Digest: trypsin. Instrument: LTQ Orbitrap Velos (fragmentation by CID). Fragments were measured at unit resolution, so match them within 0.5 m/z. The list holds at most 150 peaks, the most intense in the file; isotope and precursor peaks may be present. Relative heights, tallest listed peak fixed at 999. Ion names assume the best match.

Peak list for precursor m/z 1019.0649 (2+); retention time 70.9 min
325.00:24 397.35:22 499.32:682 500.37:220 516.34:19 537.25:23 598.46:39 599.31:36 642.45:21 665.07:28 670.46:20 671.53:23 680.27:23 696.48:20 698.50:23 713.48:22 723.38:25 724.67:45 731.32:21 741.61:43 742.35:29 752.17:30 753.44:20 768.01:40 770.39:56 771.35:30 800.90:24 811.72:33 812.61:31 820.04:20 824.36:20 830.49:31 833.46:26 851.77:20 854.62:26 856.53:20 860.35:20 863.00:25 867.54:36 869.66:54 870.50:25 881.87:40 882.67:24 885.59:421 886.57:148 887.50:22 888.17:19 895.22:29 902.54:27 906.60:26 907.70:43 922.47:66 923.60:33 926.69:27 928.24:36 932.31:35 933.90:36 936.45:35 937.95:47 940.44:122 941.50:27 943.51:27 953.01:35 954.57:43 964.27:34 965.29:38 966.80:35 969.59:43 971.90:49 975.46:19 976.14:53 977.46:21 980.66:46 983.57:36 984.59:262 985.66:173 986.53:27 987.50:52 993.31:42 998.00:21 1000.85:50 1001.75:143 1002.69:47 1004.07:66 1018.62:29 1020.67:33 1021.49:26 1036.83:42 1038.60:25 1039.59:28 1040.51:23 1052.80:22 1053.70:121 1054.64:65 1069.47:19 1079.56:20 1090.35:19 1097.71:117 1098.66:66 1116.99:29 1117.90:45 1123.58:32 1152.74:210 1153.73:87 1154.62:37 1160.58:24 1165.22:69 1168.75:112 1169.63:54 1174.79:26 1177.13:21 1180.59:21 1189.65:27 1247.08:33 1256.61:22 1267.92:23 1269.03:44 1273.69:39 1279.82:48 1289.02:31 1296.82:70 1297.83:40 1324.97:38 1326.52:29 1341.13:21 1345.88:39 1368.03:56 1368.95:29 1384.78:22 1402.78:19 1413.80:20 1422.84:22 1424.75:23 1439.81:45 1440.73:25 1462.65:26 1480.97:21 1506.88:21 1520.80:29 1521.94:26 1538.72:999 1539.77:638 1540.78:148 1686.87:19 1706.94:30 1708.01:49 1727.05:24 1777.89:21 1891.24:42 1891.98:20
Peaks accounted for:
y5	499.32
b5	500.37
y6	598.46
a7	642.45
b7	670.46
y7-NH3	696.48
y9-H2O	867.54
b9	869.66
b9 isotope	870.50
y9	885.59
y9 isotope	886.57
b10	940.44
b10 isotope	941.50
y10	984.59
y10 isotope	985.66
b11	1053.70
b11 isotope	1054.64
y11	1097.71
y11 isotope	1098.66
b12	1152.74
b12 isotope	1153.73
y12	1168.75
y12 isotope	1169.63
b13	1267.92
b15-NH3	1422.84
b15	1439.81
b15 isotope	1440.73
y15	1480.97
b16	1538.72
b16 isotope	1539.77
b18	1706.94
b20	1891.24
Shortlist: {"TAVVEGLAQAIVN[Deamidated]GDVPAAIK": "confident"}
Theoretical neutral mass: 2036.1154 Da
Error: -0.1 ppm
Cleavages seen: 12 of 20
Measured neutral mass: 2036.115 Da
Order not fixed by the main ion series: T1-E5, A8-Q9, G14-D15, P17-A18, A19-I20